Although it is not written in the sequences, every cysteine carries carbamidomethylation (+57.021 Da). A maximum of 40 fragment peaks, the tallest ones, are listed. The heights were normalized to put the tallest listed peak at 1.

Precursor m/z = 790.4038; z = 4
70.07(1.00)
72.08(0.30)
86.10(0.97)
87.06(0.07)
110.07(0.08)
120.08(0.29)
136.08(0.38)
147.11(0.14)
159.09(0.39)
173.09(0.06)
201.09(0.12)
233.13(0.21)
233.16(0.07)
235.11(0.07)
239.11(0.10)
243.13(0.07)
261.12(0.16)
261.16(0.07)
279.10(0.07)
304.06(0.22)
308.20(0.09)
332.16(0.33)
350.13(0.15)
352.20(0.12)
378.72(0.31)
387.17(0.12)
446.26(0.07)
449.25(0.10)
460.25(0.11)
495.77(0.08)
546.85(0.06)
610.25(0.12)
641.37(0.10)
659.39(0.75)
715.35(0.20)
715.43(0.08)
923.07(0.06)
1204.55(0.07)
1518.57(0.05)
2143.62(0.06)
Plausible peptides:
  HTLPPLPYAYDALEPSISAEIMNLHHTK [probable, 90%]
Modifications: none; Calculated mass: 3157.5907 Da; Bond coverage: 8 of 27; From protein: Superoxide dismutase [Mn], mitochondrial (SOD2, J9VWW9); Measured neutral mass: 3157.586 Da
Matched peaks: 70.07: Imm-P, 86.10: Imm-L/I, 87.06: Imm-N, 110.07: Imm-H, 136.08: Imm-Y, 147.11: y1+, 173.09: internal AE-CO, 201.09: internal AE, 233.13: internal PY-CO, 235.11: internal YA, 239.11: b2+, 243.13: internal LE, 261.12: internal PY, 279.10: internal YD, 308.20: internal LPP, 332.16: internal PYA, 350.13: internal AYD, 352.20: b3+, 378.72: b7++, 449.25: b4+, 460.25: b8++, 495.77: b9++, 610.25: internal PYAYD, 641.37: b6-H2O+, 659.39: b6+

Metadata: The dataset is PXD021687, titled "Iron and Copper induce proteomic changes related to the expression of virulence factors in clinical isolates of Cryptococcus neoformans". This one is from Cryptococcus neoformans VNI. Sample details: strain: clinical isolate 2807 (VNI); material: cytoplasmic protein extract of yeast cells; medium: minimal medium. The peptides result from digestion with trypsin. Instrument = Q Exactive HF.